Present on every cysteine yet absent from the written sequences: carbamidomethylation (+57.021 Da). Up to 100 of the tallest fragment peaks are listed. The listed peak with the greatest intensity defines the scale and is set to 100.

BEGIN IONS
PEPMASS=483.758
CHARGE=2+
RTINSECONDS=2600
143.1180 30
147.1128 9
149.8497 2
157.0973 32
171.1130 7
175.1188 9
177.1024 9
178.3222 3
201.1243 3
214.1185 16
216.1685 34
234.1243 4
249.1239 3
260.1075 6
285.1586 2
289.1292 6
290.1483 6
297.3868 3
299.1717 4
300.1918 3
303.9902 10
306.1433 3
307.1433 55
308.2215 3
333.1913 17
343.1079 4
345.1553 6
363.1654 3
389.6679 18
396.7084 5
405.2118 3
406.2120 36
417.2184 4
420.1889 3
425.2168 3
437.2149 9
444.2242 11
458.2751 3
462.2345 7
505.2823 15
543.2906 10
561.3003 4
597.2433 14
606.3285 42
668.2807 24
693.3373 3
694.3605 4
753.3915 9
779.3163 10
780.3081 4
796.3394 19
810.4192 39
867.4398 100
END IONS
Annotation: 147.11 y1 +K | 307.14 y2 +C | 406.21 y3 +V | 505.28 y4 +V | 606.33 y5 +T | 753.39 y6 +F | 810.42 y7 +G | 867.44 y8 +G | 157.10 b2 +VG | 214.12 b3 +G | 462.23 b5 +FT | 561.30 b6 +V | 396.71 y7-H2O^2 | 425.22 y8-H2O^2 | 444.22 b5-H2O | 543.29 b6-H2O | 201.12 internal-TV | 249.12 internal-FT | 260.11 internal-VC | 300.19 internal-TVV | 306.14 internal-GFT | 363.17 internal-GGFT | 405.21 internal-GFTV
Proposed peptide: VGGFTVVCK
Chance of being right: 99%
Modifications: only the fixed ones; Calculated mass: 965.5004 Da; Intensity explained: 60%; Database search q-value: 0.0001; Residues whose order the peaks leave open: none

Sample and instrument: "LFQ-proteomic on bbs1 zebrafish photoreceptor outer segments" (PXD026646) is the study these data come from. organism=Danio rerio. Digestion was done with trypsin. Acquired on Q Exactive HF with HCD.